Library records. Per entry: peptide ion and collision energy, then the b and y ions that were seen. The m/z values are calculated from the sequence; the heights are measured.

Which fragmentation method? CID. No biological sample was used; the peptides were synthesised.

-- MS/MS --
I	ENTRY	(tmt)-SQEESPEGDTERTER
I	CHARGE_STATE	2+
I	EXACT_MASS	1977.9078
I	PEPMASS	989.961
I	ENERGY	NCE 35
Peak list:
1) 1188.522  100% [b9]
2) 791.401  70% [y6]
3) 1016.473  40% [b7]
4) 1189.544  39% [y10]
5) 703.346  37% [b4]
6) 963.449  28% [y8]
7) 902.905  27% [b14++]
8) 574.303  21% [b3]
9) 1804.803  21% [b14]
10) 790.378  20% [b5]
11) 1276.576  20% [y11]
12) 1418.612  16% [b11]
13) 561.310  10% [y4]
14) 1405.619  9% [y12]
15) 445.261  7% [b2]
16) 546.749  5% [y9++]
17) 317.202  4% [b1]
18) 405.209  4% [y3]
19) 887.431  3% [b6]
20) 1073.495  3% [b8]
21) 1574.713  3% [b12]
22) 638.792  2% [y11++]
23) 690.353  2% [y5]
24) 767.834  2% [y13++]
25) 838.384  2% [b13++]
26) 906.428  2% [y7]
27) 1092.492  2% [y9]
28) 1289.569  2% [b10]
29) 787.860  1% [b12++]
30) 1534.662  1% [y13]

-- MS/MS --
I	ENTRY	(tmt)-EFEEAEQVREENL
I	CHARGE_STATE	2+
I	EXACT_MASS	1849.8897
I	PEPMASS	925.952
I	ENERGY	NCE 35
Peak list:
1) 860.405  100% [b12++]
2) 803.383  72% [b11++]
3) 764.366  43% [b4]
4) 964.446  36% [b6]
5) 635.324  31% [b3]
6) 887.458  30% [y7]
7) 1087.538  30% [y9]
8) 835.404  25% [b5]
9) 1092.505  25% [b7]
10) 660.331  23% [y5]
11) 738.862  18% [b10++]
12) 1216.580  18% [y10]
13) 359.213  15% [b1]
14) 759.400  15% [y6]
15) 1191.573  15% [b8]
16) 1492.691  15% [y12]
17) 506.281  12% [b2]
18) 674.341  12% [b9++]
19) 1345.623  11% [y11]
20) 1016.501  10% [y8]
21) 746.849  7% [y12++]
22) 608.794  3% [y10++]
23) 1605.759  3% [b11]
24) 1347.674  2% [b9]
25) 1476.717  2% [b10]
26) 508.754  1% [y8++]
27) 673.315  1% [y11++]

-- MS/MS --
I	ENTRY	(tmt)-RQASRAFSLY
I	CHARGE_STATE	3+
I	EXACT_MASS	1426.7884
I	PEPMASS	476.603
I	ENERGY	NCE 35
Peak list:
1) 422.222  100% [y7++]
2) 378.706  33% [y6++]
3) 623.865  29% [b9++]
4) 567.323  28% [b8++]
5) 182.081  20% [y1]
6) 600.303  7% [y5]
7) 193.639  5% [b1++]
8) 523.806  5% [b7++]
9) 386.271  4% [b1]
10) 414.754  4% [b5++]
11) 257.669  3% [b2++]
12) 295.165  3% [y2]
13) 914.473  3% [y8]
14) 450.272  2% [b6++]
15) 1042.532  2% [y9]
16) 336.703  1% [b4++]
17) 457.740  1% [y8++]
18) 529.266  1% [y4]
19) 843.436  1% [y7]

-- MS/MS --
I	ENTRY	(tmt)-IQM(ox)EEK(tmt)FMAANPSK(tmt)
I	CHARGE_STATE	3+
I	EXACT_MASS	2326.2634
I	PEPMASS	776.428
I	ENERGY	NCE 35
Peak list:
1) 560.361  100% [y3]
2) 827.441  67% [b10++]
3) 884.462  67% [b11++]
4) 674.403  50% [y4]
5) 745.441  50% [y5]
6) 756.404  50% [b8++]
7) 790.947  33% [y10++]
8) 791.922  33% [b9++]
9) 816.478  33% [y6]
10) 376.276  17% [y1]
11) 690.883  17% [b7++]
12) 993.015  17% [y13++]

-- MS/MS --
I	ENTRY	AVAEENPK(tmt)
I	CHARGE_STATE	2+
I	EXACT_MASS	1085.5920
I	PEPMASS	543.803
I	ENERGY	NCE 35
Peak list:
1) 473.328  100% [y2]
2) 614.278  39% [b6]
3) 458.750  37% [y6++]
4) 587.371  33% [y3]
5) 500.235  31% [b5]
6) 376.276  20% [y1]
7) 716.414  17% [y4]
8) 508.285  15% [y7++]
9) 371.193  7% [b4]
10) 358.711  6% [y4++]
11) 423.232  6% [y5++]
12) 242.150  5% [b3]
13) 845.457  5% [y5]
14) 916.494  4% [y6]
15) 171.113  3% [b2]
16) 711.331  3% [b7]